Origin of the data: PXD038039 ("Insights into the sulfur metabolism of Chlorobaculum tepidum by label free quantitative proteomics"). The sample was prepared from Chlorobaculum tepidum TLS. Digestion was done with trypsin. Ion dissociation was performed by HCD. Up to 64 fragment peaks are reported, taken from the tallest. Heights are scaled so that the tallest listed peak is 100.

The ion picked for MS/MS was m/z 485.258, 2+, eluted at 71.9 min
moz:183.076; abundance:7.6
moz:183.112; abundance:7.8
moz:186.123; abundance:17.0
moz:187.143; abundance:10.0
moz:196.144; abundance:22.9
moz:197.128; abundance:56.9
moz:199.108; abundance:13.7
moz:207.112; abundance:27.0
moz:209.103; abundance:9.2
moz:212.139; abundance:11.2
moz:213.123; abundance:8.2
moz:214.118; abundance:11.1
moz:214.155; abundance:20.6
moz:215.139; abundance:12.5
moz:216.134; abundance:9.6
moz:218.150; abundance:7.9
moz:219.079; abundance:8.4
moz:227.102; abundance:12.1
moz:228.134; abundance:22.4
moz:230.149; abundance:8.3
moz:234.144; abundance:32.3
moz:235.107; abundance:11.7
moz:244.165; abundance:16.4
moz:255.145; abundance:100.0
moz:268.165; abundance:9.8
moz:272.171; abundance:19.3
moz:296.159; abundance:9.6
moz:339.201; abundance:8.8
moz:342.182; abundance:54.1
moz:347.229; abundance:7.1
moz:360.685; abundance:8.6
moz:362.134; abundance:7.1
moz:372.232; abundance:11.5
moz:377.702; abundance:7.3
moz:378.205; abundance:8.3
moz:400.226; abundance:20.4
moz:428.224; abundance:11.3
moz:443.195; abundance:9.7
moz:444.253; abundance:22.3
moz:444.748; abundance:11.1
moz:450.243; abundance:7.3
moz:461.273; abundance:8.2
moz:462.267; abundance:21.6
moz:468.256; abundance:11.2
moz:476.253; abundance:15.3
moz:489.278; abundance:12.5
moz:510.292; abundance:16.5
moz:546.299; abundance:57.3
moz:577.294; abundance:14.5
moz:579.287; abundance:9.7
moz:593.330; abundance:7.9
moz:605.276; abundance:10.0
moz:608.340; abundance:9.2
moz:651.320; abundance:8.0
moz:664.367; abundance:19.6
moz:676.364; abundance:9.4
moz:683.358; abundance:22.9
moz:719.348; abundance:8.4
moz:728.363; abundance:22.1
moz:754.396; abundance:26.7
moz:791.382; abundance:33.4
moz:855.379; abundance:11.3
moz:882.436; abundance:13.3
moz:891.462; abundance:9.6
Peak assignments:
214.155 → a2
216.134 → y2-H2O
234.144 → y2
296.159 → b3-NH3
347.229 → y3
443.195 → b4-NH3
476.253 → p-H2O²⁺
510.292 → y4
593.330 → y5-CH4SO
605.276 → b5-H2O
664.367 → y6-CH4SO
719.348 → b6-NH3
728.363 → y6
Candidate: QIAM[Oxidation]YLSK
Assignment confidence: 90%
Modifications: oxidation on M4 | Chemical formula: C43H72N10O13S | Share of listed intensity explained: 18% | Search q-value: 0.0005 | Protein match: Chromosomal replication initiator protein DnaA (dnaA, Q8KGG6) | Species: Chlorobaculum tepidum | Order not fixed by the main ion series: Q1-I2, A3-M4, S7-K8